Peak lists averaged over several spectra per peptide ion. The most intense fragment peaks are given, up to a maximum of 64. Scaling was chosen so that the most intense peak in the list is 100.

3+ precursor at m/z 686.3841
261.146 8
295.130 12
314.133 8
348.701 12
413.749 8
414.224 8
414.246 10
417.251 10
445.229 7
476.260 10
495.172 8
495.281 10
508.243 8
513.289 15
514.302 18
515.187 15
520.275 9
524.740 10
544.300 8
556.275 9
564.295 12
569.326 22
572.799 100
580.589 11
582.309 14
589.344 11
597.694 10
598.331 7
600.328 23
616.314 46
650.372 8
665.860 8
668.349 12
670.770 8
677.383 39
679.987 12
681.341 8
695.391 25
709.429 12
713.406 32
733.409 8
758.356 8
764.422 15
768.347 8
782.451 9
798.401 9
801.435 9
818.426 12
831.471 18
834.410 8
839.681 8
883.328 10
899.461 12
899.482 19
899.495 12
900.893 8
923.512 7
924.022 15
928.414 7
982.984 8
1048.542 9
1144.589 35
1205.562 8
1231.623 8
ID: LQATVSLLSPSEEIIESLK
Confidence: high
Other contenders: none
Calculated mass: 2056.1304 Da
Bond coverage: 9 of 18
Order taken from the database: L1-T4, P10-E12, E13-I14, E16-K19
Annotated peaks: internal-PSE 314.133, b4 414.224, y4 476.260, b5-H2O 495.281, b5 513.289, y10++ 572.799, b6-H2O 582.309, y5 589.344, b6 600.328, y11++ 616.314, b7-H2O 695.391, b7 713.406, y7 831.471, y17-H2O++ 899.482, y10 1144.589, y11 1231.623

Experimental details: Origin (species): Zea mays. The method of fragmentation was CID.